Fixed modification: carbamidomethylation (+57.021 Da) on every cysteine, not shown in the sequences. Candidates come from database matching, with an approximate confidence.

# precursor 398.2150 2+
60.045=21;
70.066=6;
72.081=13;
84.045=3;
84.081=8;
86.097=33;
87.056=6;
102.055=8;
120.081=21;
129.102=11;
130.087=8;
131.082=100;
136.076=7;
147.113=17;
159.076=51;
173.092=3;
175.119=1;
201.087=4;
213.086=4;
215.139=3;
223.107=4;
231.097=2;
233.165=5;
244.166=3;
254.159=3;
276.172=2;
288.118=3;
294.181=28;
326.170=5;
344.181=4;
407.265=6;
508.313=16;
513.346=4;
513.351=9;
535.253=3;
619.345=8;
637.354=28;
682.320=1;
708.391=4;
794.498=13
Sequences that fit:
1) SAETIFK, probability 0.98
Modifications: none; Formula: C36H58N8O12; Monoisotopic mass: 794.4174 Da; Mass error: -2.5 ppm; Observed mass: 794.415 Da
Explained peaks: 60.045 = a1, 84.045 = imm. E-H2O, 84.081 = imm. K-NH3, 86.097 = imm. L/I, 102.055 = imm. E, 120.081 = imm. F, 129.102 = y1-H2O, 130.087 = y1-NH3, 131.082 = a2, 147.113 = y1, 159.076 = b2, 173.092 = AE-CO internal, 201.087 = AE internal, 213.086 = ET-H2O internal, 215.139 = TI internal, 231.097 = ET internal, 276.172 = y2-H2O, 288.118 = b3, 294.181 = y2, 326.170 = ETI-H2O internal, 344.181 = ETI internal, 407.265 = y3, 508.313 = y4, 619.345 = y5-H2O, 637.354 = y5, 708.391 = y6

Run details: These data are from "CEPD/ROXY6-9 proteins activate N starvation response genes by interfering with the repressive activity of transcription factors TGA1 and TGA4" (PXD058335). The origin of the sample is Arabidopsis thaliana. The sample: strain: Col-0; material: root; treatment: biotin 150 µM, 1 h; extract: streptavidin pull-down of biotinylated proteins. Digestion was done with trypsin. Data were collected on Q Exactive HF. These are deconvoluted peaks, so an ion of higher charge, the precursor included, can appear at its 1+ m/z.